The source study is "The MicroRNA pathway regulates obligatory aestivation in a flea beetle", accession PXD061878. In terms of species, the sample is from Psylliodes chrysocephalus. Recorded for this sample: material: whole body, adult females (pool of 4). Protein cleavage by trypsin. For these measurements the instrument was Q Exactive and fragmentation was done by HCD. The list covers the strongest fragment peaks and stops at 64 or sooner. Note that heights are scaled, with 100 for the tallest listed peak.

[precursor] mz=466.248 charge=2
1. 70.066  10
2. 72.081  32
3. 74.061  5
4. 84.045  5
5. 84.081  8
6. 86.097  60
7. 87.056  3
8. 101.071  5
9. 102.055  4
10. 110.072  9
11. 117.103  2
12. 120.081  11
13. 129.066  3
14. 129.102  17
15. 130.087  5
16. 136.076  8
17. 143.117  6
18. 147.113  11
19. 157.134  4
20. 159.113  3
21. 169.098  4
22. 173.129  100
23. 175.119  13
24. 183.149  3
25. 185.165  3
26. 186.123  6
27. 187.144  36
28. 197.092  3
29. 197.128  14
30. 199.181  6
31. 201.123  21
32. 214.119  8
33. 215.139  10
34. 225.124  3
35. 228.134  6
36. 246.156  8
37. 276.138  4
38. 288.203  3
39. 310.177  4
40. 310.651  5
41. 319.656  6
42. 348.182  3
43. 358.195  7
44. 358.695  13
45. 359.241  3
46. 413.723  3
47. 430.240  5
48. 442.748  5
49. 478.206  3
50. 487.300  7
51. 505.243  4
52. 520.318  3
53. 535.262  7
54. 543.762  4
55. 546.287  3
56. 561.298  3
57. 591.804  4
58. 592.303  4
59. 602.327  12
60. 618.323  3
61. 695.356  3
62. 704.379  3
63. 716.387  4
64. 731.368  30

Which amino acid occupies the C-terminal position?
Arginine (R)

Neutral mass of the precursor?
Result 930.481 Da; calc: (m/z − 1.00728) × 2.

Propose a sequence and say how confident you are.
- SIEDQIAR (prob. 99%)

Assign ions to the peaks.
175.119: y1 +R
246.156: y2 +A
359.241: y3 +I
487.300: y4 +Q
602.327: y5 +D
731.368: y6 +E
201.123: b2 +SI
413.723: y7-H2O++
173.129: a2
84.045: E-H2O immonium
86.097: L/I immonium
101.071: Q immonium
102.055: E immonium

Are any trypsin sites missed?
None were missed.